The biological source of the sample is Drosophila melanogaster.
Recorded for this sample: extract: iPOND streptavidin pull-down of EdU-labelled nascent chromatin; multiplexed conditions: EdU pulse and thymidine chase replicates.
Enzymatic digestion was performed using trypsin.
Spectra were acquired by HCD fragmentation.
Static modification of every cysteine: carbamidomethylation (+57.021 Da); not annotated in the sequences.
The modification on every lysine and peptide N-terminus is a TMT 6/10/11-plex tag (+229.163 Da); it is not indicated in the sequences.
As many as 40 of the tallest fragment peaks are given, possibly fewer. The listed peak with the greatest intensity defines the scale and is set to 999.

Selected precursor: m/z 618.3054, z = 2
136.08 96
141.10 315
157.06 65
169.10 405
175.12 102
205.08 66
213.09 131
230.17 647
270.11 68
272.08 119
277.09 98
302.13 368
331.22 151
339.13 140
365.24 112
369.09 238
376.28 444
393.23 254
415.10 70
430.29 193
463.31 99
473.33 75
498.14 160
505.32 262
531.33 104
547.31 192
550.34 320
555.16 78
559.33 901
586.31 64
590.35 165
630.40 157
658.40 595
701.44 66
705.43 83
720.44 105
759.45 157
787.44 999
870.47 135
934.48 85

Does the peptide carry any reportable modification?
Yes. The peptide carries the following: oxidation on M6.

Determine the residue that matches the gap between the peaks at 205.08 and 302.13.
The gap equals 97.05 and corresponds to proline (P), which has a residue mass of 97.05.

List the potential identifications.
TVEVEM[+15.9949]PAD
Assignment confidence: firm, 99%

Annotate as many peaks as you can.
205.08: y2, 302.13: y3, 331.22: b1, 430.29: b2, 559.33: b3, 658.40: b4, 787.44: b5, 934.48: b6, 870.47: b6-CH4SO, 531.33: a3, 630.40: a4, 759.45: a5, 586.31: precursor-CH4SO^2, 230.17: tag ion

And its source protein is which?
Acetyl-CoA carboxylase, isoform A (Acc, A1Z784), residues 2123 to 2131.

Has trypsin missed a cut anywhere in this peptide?
None.

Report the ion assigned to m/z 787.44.
m/z 787.44 is identified as b5, representing the first 5 residues (TVEVE), charge 1+.